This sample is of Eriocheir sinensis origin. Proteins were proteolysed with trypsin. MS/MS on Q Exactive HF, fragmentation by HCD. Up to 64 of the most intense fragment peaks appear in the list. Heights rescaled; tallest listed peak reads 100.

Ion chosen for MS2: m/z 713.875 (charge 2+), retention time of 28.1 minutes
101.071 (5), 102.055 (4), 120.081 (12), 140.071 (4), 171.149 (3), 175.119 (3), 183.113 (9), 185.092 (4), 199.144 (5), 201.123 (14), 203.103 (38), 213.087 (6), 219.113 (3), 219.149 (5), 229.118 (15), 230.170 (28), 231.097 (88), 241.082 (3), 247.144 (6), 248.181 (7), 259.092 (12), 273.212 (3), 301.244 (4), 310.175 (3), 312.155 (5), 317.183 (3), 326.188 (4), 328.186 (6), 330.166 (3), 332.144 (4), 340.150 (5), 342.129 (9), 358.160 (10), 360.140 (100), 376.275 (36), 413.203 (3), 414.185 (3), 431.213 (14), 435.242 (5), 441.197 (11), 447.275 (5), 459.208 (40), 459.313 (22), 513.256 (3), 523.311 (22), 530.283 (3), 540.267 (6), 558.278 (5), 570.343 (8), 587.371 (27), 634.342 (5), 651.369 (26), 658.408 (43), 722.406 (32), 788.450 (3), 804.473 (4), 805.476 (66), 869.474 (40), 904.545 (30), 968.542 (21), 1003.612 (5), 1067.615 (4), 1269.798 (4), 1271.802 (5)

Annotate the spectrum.
- 376.275: y1 +K(+229.16)
- 523.311: y2 +M(+15.99)
- 651.369: y3 +Q
- 722.406: y4 +A
- 869.474: y5 +F
- 435.242: y5^2
- 968.542: y6 +V
- 1067.615: y7 +V
- 231.097: b2 +TE
- 360.140: b3 +E
- 459.208: b4 +V
- 558.278: b5 +V
- 459.313: y2-64
- 587.371: y3-64
- 634.342: y3-17
- 658.408: y4-64
- 805.476: y5-64
- 904.545: y6-64
- 1003.612: y7-64
- 213.087: b2-18
- 342.129: b3-18
- 441.197: b4-18
- 540.267: b5-18
- 203.103: a2
- 332.144: a3
- 431.213: a4
- 530.283: a5
- 171.149: internal VV-28
- 199.144: internal VV
- 201.123: internal EV-28
- 219.113: internal FA
- 219.149: internal VF-28
- 229.118: internal EV
- 241.082: internal EE-18
- 247.144: internal VF
- 259.092: internal EE
- 310.175: internal EVV-18
- 328.186: internal EVV
- 340.150: internal EEV-18
- 358.160: internal EEV
- 101.071: imm Q
- 102.055: imm E
- 120.081: imm F
- 230.170: cleaved tag

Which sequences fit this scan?
TEEVVFAQM(+15.99)K(+229.16), probability 0.99

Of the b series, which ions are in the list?
b2, b3, b4 and b5.

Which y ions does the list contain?
y1, y2, y3, y4, y5, y6 and y7.

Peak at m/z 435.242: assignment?
At m/z 435.242: y5^2, corresponding to the last 5 residues (FAQMK), charge 2+.

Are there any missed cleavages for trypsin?
None.